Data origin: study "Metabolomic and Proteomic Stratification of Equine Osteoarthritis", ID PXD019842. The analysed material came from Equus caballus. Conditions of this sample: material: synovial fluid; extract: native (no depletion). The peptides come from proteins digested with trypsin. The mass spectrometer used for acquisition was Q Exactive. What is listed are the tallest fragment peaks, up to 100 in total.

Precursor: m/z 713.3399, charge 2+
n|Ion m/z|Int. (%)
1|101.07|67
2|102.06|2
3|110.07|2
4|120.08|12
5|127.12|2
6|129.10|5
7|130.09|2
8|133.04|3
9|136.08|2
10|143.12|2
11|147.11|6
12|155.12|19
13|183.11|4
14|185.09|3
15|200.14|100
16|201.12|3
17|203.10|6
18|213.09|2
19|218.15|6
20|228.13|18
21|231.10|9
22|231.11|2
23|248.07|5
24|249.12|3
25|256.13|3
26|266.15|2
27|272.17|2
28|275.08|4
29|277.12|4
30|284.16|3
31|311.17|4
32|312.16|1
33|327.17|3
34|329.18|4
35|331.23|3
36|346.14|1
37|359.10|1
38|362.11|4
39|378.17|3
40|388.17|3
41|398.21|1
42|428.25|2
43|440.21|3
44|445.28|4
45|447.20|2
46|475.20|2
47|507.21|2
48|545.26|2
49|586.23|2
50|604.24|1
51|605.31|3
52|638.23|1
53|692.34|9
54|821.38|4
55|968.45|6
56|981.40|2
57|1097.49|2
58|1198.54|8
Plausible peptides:
* (+57.02)-AVTEFESC(+57.02)NLAK (confidence 70%)
Explained peaks:
mz,ion
200.14,a(2)
101.07,a(1)
228.13,b(2)
120.08,imm(F)
231.10,internal TE
692.34,y(6)
1198.54,y(10)
203.10,internal TE-28
147.11,y(1)
968.45,y(8)
218.15,y(2)
129.10,y(1)-18
248.07,internal SC(+57.02)
311.17,b(3)-18
362.11,internal SC(+57.02)N
445.28,y(4)
329.18,b(3)
275.08,internal C(+57.02)N
277.12,internal EF
201.12,y(2)-17
388.17,internal C(+57.02)NL
605.31,y(5)
331.23,y(3)
378.17,internal TEF
440.21,b(4)-18
249.12,internal EF-28
133.04,imm(C(cam))
475.20,internal SC(+57.02)NL
130.09,y(1)-17
213.09,internal TE-18
102.06,imm(E)
981.40,b(8)
507.21,internal TEFE
1097.49,y(9)
428.25,y(4)-17